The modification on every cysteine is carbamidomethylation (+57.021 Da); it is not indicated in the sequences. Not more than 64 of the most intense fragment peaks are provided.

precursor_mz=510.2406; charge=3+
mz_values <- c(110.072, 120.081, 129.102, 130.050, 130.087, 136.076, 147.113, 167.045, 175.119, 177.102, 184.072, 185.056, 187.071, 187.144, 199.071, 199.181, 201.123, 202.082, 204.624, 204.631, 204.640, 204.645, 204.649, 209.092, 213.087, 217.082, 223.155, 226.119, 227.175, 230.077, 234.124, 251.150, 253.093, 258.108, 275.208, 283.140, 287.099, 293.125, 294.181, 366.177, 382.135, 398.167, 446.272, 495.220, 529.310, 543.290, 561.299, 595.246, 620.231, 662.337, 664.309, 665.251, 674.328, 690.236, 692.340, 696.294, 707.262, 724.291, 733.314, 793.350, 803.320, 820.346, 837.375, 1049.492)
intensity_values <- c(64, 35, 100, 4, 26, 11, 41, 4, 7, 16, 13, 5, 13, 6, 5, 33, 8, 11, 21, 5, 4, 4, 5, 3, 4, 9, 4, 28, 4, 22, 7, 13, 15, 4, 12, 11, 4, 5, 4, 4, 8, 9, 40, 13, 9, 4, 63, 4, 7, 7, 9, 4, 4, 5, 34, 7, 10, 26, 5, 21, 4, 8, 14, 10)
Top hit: NDLHDELMDGNKK
Posterior probability: 99%
Not ruled out: -
Mods: none
Elemental formula: C62H101N19O24S
Calculated monoisotopic mass: 1527.6988 Da
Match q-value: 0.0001
Neutral mass: 1527.700 Da
Residues whose order the peaks leave open: N1-D2, L3-H4, G10-N11
Peak identities:
mz,ion
147.113,y1
275.208,y2
446.272,y4
561.299,y5
692.340,y6
1049.492,y9
230.077,b2
595.246,b5
724.291,b6
837.375,b7
129.102,y1-H2O
130.087,y1-NH3
543.290,y5-H2O
674.328,y6-H2O
707.262,b6-NH3
820.346,b7-NH3
202.082,a2
696.294,a6
223.155,int. LH-CO
251.150,int. LH
253.093,int. HD
287.099,int. DGN
366.177,int. DLH
382.135,int. HDE
495.220,int. LHDE
110.072,Imm-H

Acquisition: The proteins were cleaved with trypsin. These spectra were measured on Q Exactive.